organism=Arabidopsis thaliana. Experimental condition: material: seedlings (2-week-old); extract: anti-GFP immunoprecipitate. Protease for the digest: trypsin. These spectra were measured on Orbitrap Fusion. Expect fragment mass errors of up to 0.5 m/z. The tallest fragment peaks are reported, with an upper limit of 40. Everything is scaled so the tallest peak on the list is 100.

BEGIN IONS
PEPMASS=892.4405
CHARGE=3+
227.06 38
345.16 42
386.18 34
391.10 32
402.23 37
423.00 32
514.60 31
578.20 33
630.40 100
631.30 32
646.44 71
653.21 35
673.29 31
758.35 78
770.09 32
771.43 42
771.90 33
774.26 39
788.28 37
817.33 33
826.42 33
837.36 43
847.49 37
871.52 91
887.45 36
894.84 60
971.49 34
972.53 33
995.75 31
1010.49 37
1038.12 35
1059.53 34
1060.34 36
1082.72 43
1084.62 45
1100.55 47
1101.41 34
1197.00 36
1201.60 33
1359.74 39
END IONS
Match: AQE(cam)MFGHLLFGADTNVIQPM(ox)NIR
Estimated probability: 20%
Next best: (cam)-AQEMFGHLLFGADTNVIQPM(ox)NIR (10%)
Positional isomers that this scan does not fully resolve.
Observed mass: 2674.300 Da
Explained peaks (top candidate): b3 = 386.18, y3 = 402.23, y5 = 646.44, y6 = 774.26, b14(2+) = 788.28, y21(3+) = 826.42, y7 = 887.45, b16(2+) = 894.84, b8 = 971.49, b9 = 1084.62, y9 = 1100.55, y9 isotope = 1101.41, y10 = 1201.60, b12 = 1359.74